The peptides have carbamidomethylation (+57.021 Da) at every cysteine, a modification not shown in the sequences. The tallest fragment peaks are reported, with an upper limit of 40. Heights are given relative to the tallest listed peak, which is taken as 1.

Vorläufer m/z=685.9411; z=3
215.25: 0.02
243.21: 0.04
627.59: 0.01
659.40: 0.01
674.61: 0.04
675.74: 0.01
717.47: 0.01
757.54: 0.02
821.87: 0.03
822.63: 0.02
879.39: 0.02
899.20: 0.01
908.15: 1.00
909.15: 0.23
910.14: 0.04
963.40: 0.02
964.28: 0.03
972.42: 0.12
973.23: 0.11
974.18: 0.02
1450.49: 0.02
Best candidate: unknown
Measured neutral mass: 2054.801 Da

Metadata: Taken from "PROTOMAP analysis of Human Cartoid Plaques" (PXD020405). The biological source of the sample is Homo sapiens. The sample: material: carotid atherosclerotic plaque tissue; clinical group: carotid atherosclerosis; method: SDS-PAGE in-gel tryptic digest, label-free LC-MS/MS; fraction: gel band 3. Proteins were proteolysed with trypsin. Dissociation method: CID. The fragment scans are low resolution (about ±0.5 m/z).